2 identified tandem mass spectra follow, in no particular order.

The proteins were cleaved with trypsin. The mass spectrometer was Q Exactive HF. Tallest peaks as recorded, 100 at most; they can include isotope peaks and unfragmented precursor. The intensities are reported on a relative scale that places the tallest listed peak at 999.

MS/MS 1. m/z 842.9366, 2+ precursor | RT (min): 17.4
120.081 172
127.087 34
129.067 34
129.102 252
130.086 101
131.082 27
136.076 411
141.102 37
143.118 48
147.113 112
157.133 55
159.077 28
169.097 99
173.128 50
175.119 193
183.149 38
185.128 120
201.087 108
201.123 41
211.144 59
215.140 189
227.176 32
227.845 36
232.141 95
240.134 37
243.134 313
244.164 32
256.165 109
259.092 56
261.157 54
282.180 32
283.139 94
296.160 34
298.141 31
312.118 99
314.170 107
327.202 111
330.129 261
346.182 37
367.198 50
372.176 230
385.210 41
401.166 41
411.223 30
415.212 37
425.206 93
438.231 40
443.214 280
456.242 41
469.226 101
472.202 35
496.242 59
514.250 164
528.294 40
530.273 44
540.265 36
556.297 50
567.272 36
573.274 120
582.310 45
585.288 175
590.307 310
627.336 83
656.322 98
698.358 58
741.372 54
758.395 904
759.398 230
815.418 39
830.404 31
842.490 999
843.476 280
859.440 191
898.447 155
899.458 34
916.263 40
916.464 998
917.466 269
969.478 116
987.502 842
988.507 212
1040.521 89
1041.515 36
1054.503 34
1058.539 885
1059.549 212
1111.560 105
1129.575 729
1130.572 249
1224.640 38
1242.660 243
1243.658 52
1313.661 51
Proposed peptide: IEEALAAAGTPAPFNGR (prob. 0.99)
Theoretical neutral mass: 1683.8580 Da | Precursor mass error: +0.4 ppm | Bonds covered: 13 of 16
Labelled peaks:
175.12 y1
232.14 y2
346.18 y3
590.31 y5
758.40 y7
859.44 y8
916.46 y9
987.50 y10
1058.54 y11
1129.58 y12
1242.66 y13
243.13 b2
372.18 b3
443.21 b4
556.30 b5
627.34 b6
573.27 y5-NH3
741.37 y7-NH3
898.45 y9-H2O
1040.52 y11-H2O
1111.56 y12-H2O
1224.64 y13-H2O
425.21 b4-H2O
215.14 a2
129.07 int AG
131.08 int GT-CO
141.10 int PA-CO
157.13 int AL-CO
159.08 int GT
169.10 int PA
185.13 int AL
201.09 int EA
256.17 int ALA
259.09 int EE
296.16 int EAL-H2O
312.12 int EEA-H2O
314.17 int EAL
327.20 int ALAA
330.13 int EEA
367.20 int TPAP
385.21 int EALA
120.08 Imm-F
759.40 y7 13C
917.47 y9 13C
988.51 y10 13C
1041.52 y11-H2O 13C
1059.55 y11 13C
1130.57 y12 13C
1243.66 y13 13C

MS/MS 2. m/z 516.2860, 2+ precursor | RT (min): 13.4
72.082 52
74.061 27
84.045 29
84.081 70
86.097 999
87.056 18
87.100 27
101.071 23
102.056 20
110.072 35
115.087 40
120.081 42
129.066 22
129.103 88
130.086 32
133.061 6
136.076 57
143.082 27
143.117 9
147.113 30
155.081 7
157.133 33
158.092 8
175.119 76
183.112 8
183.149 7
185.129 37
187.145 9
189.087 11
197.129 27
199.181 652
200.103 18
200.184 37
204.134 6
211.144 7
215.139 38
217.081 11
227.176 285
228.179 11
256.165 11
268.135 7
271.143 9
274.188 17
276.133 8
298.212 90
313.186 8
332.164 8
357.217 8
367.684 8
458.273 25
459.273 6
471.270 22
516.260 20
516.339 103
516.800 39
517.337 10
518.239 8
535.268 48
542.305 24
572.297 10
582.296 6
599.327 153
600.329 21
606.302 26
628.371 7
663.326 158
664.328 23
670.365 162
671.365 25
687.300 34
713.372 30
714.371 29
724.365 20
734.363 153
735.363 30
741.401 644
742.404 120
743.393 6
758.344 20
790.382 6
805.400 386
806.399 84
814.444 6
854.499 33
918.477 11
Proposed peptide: IIAAGANM[Oxidation]VR (prob. 0.99)
Theoretical neutral mass: 1030.5594 Da | Precursor mass error: -1.8 ppm | Bonds covered: 8 of 9
Labelled peaks:
175.12 y1
274.19 y2
535.27 y4
606.30 y5
663.33 y6
332.16 y6++
734.36 y7
367.68 y7++
805.40 y8
918.48 y9
227.18 b2
298.21 b3
158.09 y1-NH3
471.27 y4-CH4SO
518.24 y4-NH3
542.31 y5-CH4SO
599.33 y6-CH4SO
670.37 y7-CH4SO
741.40 y8-CH4SO
199.18 a2
101.07 int AG-CO
115.09 int AA-CO
129.07 int AG
143.08 int AA
157.13 int IA-CO
185.13 int IA
200.10 int AAG
256.17 int IAA
271.14 int AAGA
313.19 int IAAG
72.08 Imm-V
86.10 Imm-L/I
87.06 Imm-N
87.10 Imm-L/I 13C
200.18 a2 13C
228.18 b2 13C
600.33 y6-CH4SO 13C
664.33 y6 13C
671.37 y7-CH4SO 13C
735.36 y7 13C
742.40 y8-CH4SO 13C
806.40 y8 13C